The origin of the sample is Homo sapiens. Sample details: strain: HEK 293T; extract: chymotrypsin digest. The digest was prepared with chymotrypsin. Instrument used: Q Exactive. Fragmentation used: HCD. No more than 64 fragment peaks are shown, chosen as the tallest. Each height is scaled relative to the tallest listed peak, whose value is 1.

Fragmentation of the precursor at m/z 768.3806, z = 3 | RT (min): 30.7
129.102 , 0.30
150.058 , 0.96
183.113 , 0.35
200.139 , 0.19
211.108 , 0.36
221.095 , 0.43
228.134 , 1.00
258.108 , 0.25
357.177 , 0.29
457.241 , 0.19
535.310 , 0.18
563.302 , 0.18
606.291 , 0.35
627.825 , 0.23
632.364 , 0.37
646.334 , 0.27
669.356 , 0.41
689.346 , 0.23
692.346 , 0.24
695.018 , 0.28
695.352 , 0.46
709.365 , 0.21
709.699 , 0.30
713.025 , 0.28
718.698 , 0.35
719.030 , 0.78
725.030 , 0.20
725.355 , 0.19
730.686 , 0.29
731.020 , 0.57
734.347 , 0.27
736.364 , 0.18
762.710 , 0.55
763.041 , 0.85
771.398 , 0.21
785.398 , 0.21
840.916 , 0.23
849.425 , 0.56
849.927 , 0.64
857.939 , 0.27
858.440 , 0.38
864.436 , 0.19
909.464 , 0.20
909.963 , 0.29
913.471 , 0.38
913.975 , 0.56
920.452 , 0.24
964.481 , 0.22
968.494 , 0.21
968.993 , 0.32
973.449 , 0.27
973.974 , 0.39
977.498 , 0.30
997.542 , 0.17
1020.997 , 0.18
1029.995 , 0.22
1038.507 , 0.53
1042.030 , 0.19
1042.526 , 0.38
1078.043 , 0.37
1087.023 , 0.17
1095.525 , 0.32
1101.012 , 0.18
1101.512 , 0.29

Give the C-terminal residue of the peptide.
Methionine, written M.

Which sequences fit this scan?
LNEENLRKQEESVQKQEAM (0.99)

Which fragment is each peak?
{"150.058": "y1", "200.139": "a2", "211.108": "b2-NH3", "221.095": "y2", "228.134": "b2", "258.108": "int. QE", "357.177": "b3", "457.241": "int. KQEA", "563.302": "b9++", "606.291": "y5", "627.825": "b10++", "692.346": "b11++", "730.686": "y18+++", "731.020": "y18+++ iso1", "734.347": "y6", "762.710": "p-NH3+++", "763.041": "p-NH3+++ iso1", "785.398": "b13++", "840.916": "b14-NH3++", "849.425": "b14++", "849.927": "b14++ iso1", "909.464": "y15++", "909.963": "y15++ iso1", "913.471": "b15++", "913.975": "b15++ iso1", "920.452": "y8", "968.494": "b16-H2O++", "968.993": "b16-NH3++", "977.498": "b16++", "997.542": "b8", "1029.995": "y17-NH3++", "1038.507": "y17++", "1042.030": "b17++", "1042.526": "b17++ iso1", "1095.525": "y18++"}